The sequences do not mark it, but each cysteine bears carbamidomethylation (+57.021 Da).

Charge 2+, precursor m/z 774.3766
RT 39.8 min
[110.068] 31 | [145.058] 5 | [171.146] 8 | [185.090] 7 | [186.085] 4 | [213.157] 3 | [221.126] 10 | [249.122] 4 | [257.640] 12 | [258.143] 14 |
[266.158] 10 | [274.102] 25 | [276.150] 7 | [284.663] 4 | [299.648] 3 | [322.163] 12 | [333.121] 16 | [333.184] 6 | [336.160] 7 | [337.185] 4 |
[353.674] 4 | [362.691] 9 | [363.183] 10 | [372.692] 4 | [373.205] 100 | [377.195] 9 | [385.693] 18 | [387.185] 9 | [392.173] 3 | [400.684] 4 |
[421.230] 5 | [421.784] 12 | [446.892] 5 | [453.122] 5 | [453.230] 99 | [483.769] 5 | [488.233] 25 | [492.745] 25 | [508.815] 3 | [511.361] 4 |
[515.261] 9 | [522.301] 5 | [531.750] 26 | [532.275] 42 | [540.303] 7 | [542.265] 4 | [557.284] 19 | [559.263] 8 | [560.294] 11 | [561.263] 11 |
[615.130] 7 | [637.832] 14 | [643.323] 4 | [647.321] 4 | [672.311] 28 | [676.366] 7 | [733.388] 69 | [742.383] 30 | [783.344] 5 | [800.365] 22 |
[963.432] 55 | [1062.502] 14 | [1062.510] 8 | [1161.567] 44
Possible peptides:
- SGEIVVYQDGTHSR | near certain, 99%
Backbone bonds with an ion: 8 of 13
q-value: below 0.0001
From protein: Sulfide:quinone oxidoreductase (CPM_1392, A0A1N5VJ58)
Organism: Cuniculiplasma divulgatum
Observed mass: 1546.739 Da
Order not fixed by the main ion series: S1-G2, G10-R14
Fragment annotation: b2 (145.058) | b3 (274.102) | b4 (387.185) | y7-NH3++ (392.173) | y7++ (400.684) | y9++ (531.750) | y5 (557.284) | y11++ (637.832) | y6 (672.311) | y7-NH3 (783.344) | y7 (800.365) | y8 (963.432) | y9 (1062.502) | y10 (1161.567)

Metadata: Taxonomy: Cuniculiplasma divulgatum. Cells bead-beaten in ammonium bicarbonate with protease inhibitors; RapiGest denaturation, DTT/iodoacetamide, overnight trypsin digestion; glycophosphorylase B standard spiked; nanoACQUITY UPLC with SYNAPT G2-Si label-free quantification. The sample: strain: S5 (JCM 30642T); material: cells; medium: modified DSMZ medium 88. Enzyme: trypsin.